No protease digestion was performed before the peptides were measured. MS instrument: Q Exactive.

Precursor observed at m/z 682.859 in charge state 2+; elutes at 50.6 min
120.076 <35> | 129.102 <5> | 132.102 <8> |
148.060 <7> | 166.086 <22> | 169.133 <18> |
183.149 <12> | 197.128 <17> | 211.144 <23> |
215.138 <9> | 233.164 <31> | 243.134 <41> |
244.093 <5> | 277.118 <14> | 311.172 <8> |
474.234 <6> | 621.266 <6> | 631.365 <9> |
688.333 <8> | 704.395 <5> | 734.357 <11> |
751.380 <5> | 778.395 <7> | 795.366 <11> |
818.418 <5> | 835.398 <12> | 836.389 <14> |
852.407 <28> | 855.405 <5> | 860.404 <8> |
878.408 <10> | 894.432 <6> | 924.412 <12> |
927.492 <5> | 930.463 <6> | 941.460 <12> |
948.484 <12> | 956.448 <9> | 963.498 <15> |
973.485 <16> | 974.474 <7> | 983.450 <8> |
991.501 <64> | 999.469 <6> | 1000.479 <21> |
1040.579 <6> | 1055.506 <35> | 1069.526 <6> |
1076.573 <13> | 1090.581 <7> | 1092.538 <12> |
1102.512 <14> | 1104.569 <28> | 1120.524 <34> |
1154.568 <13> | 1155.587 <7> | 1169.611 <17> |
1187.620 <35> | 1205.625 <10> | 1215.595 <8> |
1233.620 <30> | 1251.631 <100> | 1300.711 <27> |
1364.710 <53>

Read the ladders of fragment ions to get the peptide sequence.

The uncharged mass of the precursor at m/z 682.859 (2+) is 1363.703 Da.

Start at 19.018 (water plus a proton) and follow the y series from the C-terminus:
y1 132.102: +113.084 = L/I
y ion 631.365: +499.263 = residues left unassigned
y ion 778.395: +147.030 = M(+15.99)
y ion 941.460: +163.065 = Y
y ion 1055.506: +114.046 = N
y ion 1154.568: +99.062 = V
y ion 1251.631: +97.063 = P
Subtract the last y ion from the whole peptide (MH+): 113.08 = L/I

b ladder from the N-terminus, baseline proton = 1.007:
b2 211.144: +210.137 = a gap, perhaps L/I + P
b ion 734.357: +523.213 = residues left unassigned
b ion 991.501: +257.144 = a gap, perhaps E + K, or R + T
b ion 1104.569: +113.068 = L/I
b ion 1233.620: +129.051 = E
Subtracting water and the last b ion from MH+: 113.08 = L/I

These steps get as far as LPVNYM(ox)[gap 257.144]LEL, leaving the gaps open. L is written for L/I.

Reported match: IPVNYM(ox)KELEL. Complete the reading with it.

- KE: calculated 257.138, observed 257.144
The whole peptide comes to 1363.706 Da, against 1363.703 measured.

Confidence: 99%
Ion assignments: y10 1251.631, b8 991.501, prec 1364.710, y2-H2O 243.134, y8 1055.506, b10 1233.620, b9 1104.569, b2 211.144, internal PV-CO 169.133, internal PV 197.128, b10-CH4SO 1169.611, b8-H2O 973.485, a8 963.498, y9 1154.568, a9 1076.573, y7 941.460, a2 183.149, b6 734.357, a10 1205.625, y5 631.365, internal PVN 311.172, b10-H2O 1215.595, y1 132.102, y6 778.395, b8-NH3 974.474, y9-CH4SO 1090.581, internal PVNY 474.234, b9-CH4SO 1040.579, internal PVNYM(ox) 621.266, b8-CH4SO 927.492